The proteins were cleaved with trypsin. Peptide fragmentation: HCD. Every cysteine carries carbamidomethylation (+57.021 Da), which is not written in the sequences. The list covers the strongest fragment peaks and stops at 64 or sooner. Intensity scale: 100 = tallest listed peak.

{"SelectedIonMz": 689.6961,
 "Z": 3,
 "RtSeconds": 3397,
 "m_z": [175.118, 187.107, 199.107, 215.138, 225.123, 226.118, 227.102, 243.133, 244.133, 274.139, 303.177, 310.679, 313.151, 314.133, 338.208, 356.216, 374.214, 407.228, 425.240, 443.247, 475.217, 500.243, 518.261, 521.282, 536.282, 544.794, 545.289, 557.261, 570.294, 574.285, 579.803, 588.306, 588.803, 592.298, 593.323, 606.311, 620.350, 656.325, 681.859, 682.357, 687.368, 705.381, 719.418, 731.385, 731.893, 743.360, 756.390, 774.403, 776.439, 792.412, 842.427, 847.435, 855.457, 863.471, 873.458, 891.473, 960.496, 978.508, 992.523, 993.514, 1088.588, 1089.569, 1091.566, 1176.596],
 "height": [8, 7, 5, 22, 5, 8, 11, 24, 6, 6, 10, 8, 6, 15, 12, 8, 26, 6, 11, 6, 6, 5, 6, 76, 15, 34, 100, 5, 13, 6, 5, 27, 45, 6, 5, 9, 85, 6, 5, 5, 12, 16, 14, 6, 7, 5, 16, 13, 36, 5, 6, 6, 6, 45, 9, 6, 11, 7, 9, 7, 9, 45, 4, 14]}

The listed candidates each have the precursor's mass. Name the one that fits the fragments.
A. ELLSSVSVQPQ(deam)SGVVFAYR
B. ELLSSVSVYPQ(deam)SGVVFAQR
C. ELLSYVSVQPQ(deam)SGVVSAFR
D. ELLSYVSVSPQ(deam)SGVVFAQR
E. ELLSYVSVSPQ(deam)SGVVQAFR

The answer is D. The counts of b and y ions that match are 4 for A, 16 for B, 12 for C, 24 for D and 22 for E.

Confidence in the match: very strong
Fragment ions:
| m/z | ion |
|---|---|
| 175.118 | y1 |
| 187.107 | VS internal |
| 199.107 | PQ(deam)-CO internal |
| 215.138 | a2 |
| 225.123 | b2-H2O |
| 227.102 | PQ(deam) internal |
| 243.133 | b2 |
| 274.139 | SVS internal |
| 303.177 | y2 |
| 310.679 | y5++ |
| 314.133 | SPQ(deam) internal |
| 338.208 | b3-H2O |
| 356.216 | b3 |
| 374.214 | y3 |
| 425.240 | b4-H2O |
| 443.247 | b4 |
| 521.282 | y4 |
| 536.282 | y10-H2O++ |
| 545.289 | y10++ |
| 579.803 | y11-H2O++ |
| 588.306 | b5-H2O |
| 588.803 | y11++ |
| 606.311 | b5 |
| 620.350 | y5 |
| 681.859 | y13++ |
| 682.357 | y13++ isotope |
| 687.368 | b6-H2O |
| 705.381 | b6 |
| 719.418 | y6 |
| 731.385 | y14++ |
| 731.893 | y14++ isotope |
| 774.403 | b7-H2O |
| 776.439 | y7 |
| 792.412 | b7 |
| 847.435 | y16-H2O++ |
| 863.471 | y8 |
| 891.473 | b8 |
| 960.496 | b9-H2O |
| 978.508 | b9 |
| 992.523 | y9 |
| 1089.569 | y10 |
| 1176.596 | y11 |